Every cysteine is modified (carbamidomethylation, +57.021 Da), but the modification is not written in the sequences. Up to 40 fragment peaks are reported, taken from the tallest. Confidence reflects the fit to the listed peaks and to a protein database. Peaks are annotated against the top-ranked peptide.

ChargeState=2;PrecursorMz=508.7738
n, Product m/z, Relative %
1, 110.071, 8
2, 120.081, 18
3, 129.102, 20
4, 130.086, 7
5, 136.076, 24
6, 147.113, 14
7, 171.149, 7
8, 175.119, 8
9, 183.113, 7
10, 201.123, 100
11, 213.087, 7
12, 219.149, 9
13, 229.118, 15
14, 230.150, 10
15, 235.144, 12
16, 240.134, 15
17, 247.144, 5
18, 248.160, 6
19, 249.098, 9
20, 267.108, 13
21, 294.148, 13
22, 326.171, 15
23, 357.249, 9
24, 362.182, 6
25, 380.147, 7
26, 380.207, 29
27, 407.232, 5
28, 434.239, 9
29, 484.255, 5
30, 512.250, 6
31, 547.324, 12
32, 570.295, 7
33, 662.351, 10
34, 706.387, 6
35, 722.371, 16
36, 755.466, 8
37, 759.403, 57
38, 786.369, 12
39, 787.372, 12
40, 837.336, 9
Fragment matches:
* 129.102 = y1-H2O
* 130.086 = y1-NH3
* 147.113 = y1
* 230.150 = a3
* 240.134 = b3-H2O
* 248.160 = y2
* 326.171 = LPD internal
* 380.207 = y6++
* 434.239 = y3
* 512.250 = PDLW internal
* 547.324 = y4
* 662.351 = y5
* 759.403 = y6
Interpretation: GSLPDLWTK
ID confidence: moderate
Runners-up: GSIPDLWTK, very low
These differ only by I and L, which have the same mass.

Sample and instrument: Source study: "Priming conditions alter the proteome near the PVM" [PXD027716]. Organism of origin: Mus musculus. Experimental condition: strain: T. gondii ME49 expressing GFP and luciferase; material: bone marrow-derived dendritic cells; treatment: Toxoplasma gondii infection; time: 2 h post-infection. Protease used: trypsin. Setup: Q Exactive HF, HCD.